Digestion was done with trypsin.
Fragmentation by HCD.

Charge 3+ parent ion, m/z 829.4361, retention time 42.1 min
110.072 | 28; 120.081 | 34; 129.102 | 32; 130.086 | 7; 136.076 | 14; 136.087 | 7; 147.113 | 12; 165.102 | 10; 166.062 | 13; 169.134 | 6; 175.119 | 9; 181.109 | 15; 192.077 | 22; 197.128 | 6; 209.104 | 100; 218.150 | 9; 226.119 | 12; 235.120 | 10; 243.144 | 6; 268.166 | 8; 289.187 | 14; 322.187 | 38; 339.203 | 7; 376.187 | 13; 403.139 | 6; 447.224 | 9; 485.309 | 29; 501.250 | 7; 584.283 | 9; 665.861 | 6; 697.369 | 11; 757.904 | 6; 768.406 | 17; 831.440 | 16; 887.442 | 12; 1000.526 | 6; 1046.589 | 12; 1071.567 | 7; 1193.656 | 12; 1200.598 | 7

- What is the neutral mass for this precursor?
  2485.286 Da, which is the difference m/z − 1.00728 multiplied by 3.

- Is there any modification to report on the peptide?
  Yes. Modification list: carbamidomethylation on C15.

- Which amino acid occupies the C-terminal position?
  Lysine [K].

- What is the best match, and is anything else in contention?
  {"AHIFDLAINKYEAIC(cam)NQPVAAK": "confident"}

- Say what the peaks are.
  209.104 = b2+; 322.187 = b3+; 120.081 = imm. F; 129.102 = y1-H2O+; 485.309 = y5+; 110.072 = imm. H; 768.406 = b7+; 181.109 = a2+; 289.187 = y3+; 136.076 = imm. Y; 376.187 = internal-IFD; 226.119 = internal-QP; 147.113 = y1+; 887.442 = y8+; 697.369 = b6+; 218.150 = y2+; 584.283 = b5+; 447.224 = internal-FDLA; 268.166 = internal-PVA; 339.203 = internal-PVAA; 130.086 = y1-NH3+; 1071.567 = y10+; 1200.598 = y11+; 1000.526 = y9+; 403.139 = internal-C(cam)NQ; 169.134 = internal-PV-CO; 197.128 = internal-PV; 243.144 = internal-NK